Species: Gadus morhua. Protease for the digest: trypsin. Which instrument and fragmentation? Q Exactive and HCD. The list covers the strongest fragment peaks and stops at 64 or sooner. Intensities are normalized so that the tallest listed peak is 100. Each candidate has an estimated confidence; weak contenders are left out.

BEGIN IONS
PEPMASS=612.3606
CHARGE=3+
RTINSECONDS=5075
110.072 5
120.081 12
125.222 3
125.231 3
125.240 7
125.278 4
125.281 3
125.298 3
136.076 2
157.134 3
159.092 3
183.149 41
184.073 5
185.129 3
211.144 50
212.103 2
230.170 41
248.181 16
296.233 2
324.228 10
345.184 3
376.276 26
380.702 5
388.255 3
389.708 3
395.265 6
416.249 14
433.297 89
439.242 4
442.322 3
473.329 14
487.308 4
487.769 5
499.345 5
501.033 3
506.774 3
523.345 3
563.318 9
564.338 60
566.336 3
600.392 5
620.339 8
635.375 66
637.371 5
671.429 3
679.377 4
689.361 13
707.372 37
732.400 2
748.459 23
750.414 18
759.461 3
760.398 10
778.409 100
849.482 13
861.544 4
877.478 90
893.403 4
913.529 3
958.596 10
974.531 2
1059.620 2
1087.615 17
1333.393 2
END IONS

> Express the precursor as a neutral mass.
1834.060 Da = 3 × (m/z − 1.00728).

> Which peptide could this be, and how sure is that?
[TMT6plex]-WFGSAVPLIAMGK[TMT6plex]
Conf.: near certain, 99%
Next best: none close

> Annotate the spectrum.
778.409  b5+
877.478  b6+
433.297  y2+
635.375  y4+
564.338  y3+
211.144  internal PL
183.149  internal PL-CO
230.170  whole tag
707.372  b4+
376.276  y1+
748.459  y5+
750.414  a5+
1087.615  b8+
416.249  b1+
689.361  b4-H2O+
849.482  a6+
120.081  F immonium
760.398  b5-H2O+
324.228  internal PLI
958.596  y7+
563.318  b2+
620.339  b3+
395.265  internal PLIA
861.544  y6+
679.377  a4+
185.129  internal IA
388.255  a1+
157.134  internal IA-CO
159.092  W immonium
1059.620  a8+
974.531  b7+

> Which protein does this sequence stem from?
NADH dehydrogenase [ubiquinone] 1 alpha subcomplex subunit 9, mitochondrial (ndufa9a, A0A8C5C5B9), residues 228 to 240.

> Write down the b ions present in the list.
b1, b2, b3, b4, b5, b6, b7 and b8.

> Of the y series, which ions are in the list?
y1, y2, y3, y4, y5, y6 and y7.

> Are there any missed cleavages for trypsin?
There are none.